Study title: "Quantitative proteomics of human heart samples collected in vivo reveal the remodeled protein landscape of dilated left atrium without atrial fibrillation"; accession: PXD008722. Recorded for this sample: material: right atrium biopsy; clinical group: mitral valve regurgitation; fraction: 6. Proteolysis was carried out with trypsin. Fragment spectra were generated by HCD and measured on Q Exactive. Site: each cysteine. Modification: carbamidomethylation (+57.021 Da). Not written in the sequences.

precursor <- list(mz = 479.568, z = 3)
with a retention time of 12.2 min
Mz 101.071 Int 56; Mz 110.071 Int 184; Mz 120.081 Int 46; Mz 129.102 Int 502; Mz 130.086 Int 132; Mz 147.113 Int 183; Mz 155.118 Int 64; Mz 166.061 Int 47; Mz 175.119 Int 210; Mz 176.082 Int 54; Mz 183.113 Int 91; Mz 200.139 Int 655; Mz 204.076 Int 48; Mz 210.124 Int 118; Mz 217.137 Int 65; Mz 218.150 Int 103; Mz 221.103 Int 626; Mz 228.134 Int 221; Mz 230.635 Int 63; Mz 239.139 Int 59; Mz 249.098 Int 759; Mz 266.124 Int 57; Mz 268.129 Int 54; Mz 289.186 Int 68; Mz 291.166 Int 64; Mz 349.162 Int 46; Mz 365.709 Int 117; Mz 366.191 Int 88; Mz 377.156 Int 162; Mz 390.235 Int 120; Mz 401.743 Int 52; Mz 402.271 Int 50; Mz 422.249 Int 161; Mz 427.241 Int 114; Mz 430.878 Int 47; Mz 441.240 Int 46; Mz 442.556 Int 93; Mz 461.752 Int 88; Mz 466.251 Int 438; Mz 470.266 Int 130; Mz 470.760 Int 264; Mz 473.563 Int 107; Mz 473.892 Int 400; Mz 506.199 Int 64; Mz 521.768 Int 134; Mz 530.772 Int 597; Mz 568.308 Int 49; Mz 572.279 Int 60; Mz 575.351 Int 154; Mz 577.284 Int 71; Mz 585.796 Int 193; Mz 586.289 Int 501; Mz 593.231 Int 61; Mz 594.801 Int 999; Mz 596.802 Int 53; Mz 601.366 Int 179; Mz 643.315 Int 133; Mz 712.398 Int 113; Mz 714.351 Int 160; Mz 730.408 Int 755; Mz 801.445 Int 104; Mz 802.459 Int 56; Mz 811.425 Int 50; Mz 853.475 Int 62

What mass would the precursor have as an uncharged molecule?
It is 1435.682 Da, since (m/z − 1.00728) × 3 gives that value.

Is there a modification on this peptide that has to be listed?
Yes. Modification(s): cyclisation to pyroglutamate on the N-terminus.

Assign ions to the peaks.
ion	m/z
y1 +R	175.119
y3 2+ +RE	230.635
y6 2+ +AAE	366.191
y8 2+ +SL	466.251
y9 2+ +E	530.772
y10 2+ +Q	594.801
y11 3+ +H	442.556
b2 +[Gln->pyro-Glu]-QH	249.098
b3 +Q	377.156
b4 +E	506.199
b5 +S	593.231
y4-NH3	572.279
y5-NH3	643.315
y6-NH3	714.351
y9-H2O 2+	521.768
y10-H2O 2+	585.796
y10-NH3 2+	586.289
a2	221.103
a3	349.162
p-H2O 3+	473.563
p-NH3 3+	473.892
internal HQ	266.124
Q immonium	101.071
H immonium	110.071

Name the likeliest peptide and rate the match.
[Gln->pyro-Glu]-QHQESLAAERER
Probability: 99%
Lower-ranked matches: none found